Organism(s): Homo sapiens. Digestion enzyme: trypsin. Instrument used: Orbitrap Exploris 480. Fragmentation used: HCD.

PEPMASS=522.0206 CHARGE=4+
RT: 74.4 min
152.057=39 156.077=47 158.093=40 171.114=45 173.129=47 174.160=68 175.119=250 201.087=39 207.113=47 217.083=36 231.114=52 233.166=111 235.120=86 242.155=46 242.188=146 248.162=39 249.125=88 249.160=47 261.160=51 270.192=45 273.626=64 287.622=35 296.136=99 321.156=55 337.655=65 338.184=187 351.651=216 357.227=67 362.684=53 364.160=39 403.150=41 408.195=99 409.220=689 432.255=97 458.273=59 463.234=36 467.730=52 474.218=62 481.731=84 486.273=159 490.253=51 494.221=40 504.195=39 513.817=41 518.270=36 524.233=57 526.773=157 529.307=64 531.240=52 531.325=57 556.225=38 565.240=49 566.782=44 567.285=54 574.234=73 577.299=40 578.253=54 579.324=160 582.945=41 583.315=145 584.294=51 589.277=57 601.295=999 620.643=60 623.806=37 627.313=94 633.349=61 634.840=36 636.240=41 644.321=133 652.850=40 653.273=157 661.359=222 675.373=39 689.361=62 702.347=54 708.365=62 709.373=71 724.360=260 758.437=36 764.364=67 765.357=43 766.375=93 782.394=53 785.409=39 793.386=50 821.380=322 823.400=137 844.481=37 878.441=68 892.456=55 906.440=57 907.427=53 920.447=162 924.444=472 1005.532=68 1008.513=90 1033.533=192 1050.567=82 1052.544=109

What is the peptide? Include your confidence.
RLSEDYGVLKTDEGIAYR
Est. probability: 99%

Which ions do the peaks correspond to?
158.093 (y1-NH3) | 171.114 (internal GI) | 175.119 (y1) | 217.083 (internal SE) | 235.120 (b4-NH3++) | 242.188 (internal LK) | 270.192 (b2) | 321.156 (y2-NH3) | 338.184 (y2) | 357.227 (b3) | 409.220 (y3) | 458.273 (a4) | 474.218 (internal KTDE) | 486.273 (b4) | 526.773 (y9++) | 579.324 (y5) | 583.315 (y10++) | 601.295 (b5) | 652.850 (y12-NH3++) | 661.359 (y12++) | 689.361 (b12++) | 708.365 (y6) | 764.364 (b6) | 782.394 (b14++) | 793.386 (a7) | 821.380 (b7) | 823.400 (y7) | 892.456 (a8) | 906.440 (y8-H2O) | 907.427 (y8-NH3) | 920.447 (b8) | 924.444 (y8) | 1005.532 (a9) | 1033.533 (b9) | 1052.544 (y9)